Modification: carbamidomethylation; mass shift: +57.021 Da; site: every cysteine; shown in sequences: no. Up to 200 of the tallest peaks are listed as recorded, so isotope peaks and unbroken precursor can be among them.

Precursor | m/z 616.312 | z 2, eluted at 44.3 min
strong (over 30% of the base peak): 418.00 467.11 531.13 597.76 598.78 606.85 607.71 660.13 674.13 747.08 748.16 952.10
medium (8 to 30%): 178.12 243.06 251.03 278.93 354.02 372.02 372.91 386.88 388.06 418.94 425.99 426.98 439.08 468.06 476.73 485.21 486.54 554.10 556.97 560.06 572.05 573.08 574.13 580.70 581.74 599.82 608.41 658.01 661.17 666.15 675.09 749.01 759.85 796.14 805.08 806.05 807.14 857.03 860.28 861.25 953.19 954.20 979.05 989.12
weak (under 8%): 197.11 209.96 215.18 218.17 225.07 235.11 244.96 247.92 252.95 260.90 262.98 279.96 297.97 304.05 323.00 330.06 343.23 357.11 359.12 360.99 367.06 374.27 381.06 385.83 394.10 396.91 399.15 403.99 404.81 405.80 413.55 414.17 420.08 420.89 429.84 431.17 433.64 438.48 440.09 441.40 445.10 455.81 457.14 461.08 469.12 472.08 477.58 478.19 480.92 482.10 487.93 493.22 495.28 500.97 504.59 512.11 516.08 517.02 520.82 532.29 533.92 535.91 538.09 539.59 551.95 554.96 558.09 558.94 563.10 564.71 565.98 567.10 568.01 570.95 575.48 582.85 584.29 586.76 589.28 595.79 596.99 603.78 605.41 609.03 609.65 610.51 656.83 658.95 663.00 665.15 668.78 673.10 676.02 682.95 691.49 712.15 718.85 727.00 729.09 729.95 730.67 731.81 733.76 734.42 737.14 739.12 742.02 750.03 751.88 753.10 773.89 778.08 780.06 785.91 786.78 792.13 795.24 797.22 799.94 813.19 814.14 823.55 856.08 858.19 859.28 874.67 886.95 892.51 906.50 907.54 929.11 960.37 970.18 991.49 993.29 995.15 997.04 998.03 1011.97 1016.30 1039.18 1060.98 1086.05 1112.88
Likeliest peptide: ELEISELNER
How sure: confident, 99%
Modified residues: none
Molecular formula: C51H86N14O21
Intensity explained: 32%
Bond coverage: 7 of 9
Observed mass: 1230.609 Da
What each peak is: b2 = 243.06; y2 = 304.05; b3-H2O = 354.02; b3 = 372.02; y3 = 418.00; y3 M+1 = 418.94; a4 = 457.14; b4-H2O = 467.11; b4-H2O M+1 = 468.06; b4 = 485.21; y4 = 531.13; y4 M+1 = 532.29; b5-H2O = 554.10; b5-H2O M+1 = 554.96; b5 = 572.05; p-H2O^2+ = 606.85; y5 = 660.13; y5 M+1 = 661.17; y6 = 747.08; y6 M+1 = 748.16; y7 = 860.28; y7 M+1 = 861.25

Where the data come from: Proteins were digested with trypsin. Spectra were acquired by CID fragmentation. Fragment m/z values are accurate only to about 0.5.